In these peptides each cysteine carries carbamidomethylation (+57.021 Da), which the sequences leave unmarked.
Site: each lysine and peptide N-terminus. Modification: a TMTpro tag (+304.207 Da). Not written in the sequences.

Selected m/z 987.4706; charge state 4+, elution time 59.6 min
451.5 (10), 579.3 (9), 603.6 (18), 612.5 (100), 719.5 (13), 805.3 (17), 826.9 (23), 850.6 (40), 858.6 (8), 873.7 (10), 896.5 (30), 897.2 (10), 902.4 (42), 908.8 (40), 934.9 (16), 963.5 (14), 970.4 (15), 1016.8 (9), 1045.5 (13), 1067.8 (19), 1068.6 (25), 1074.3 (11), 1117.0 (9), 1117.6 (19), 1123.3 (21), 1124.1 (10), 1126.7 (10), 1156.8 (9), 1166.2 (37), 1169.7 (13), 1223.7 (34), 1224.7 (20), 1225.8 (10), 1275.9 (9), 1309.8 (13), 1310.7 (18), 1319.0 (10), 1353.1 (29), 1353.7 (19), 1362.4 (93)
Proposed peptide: EFHHGPDPTDTAPGEQDQDVASSPPESSFQK picked at isotope +1
Confidence in the match: 85%
Molecular formula: C158[13C]14H255N41[15N]4O61; Share of listed intensity explained: 62%; From protein: Endoplasmic reticulum resident protein 44 (Erp44, Q9D1Q6); Organism: Mus musculus; Measured neutral mass: 3945.853 Da (M+1 peak); Order taken from the database: E1-D10, T11-A12, P13-Q16, Q18-V20, P25-S27
Annotated peaks: 579.3 -> y2, 612.5 -> y8²⁺, 719.5 -> b10²⁺, 805.3 -> b12²⁺, 826.9 -> b20³⁺, 850.6 -> b21³⁺, 908.8 -> b23³⁺, 963.5 -> y15²⁺, 1045.5 -> b27³⁺, 1068.6 -> b17²⁺, 1074.3 -> b28³⁺, 1126.7 -> y7, 1166.2 -> b30³⁺, 1223.7 -> y8, 1224.7 -> y8 13C, 1309.8 -> b22-H2O²⁺, 1310.7 -> y9, 1319.0 -> b22²⁺, 1362.4 -> b23²⁺

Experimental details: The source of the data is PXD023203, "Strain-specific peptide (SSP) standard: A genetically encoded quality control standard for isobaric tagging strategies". This one is from Mus musculus. Conditions of this sample: material: liver; mixed channels: liver from 8 mouse strains (129S1/SvImJ, A/J, C57BL/6J, CAST/EiJ, NOD/ShiLtJ, NZO/HlLtJ, PWK/PhJ, WSB/EiJ). The proteins had been digested by trypsin. Fragmentation: CID; instrument: Orbitrap Eclipse. MS2 resolution: low (0.5 m/z tolerance).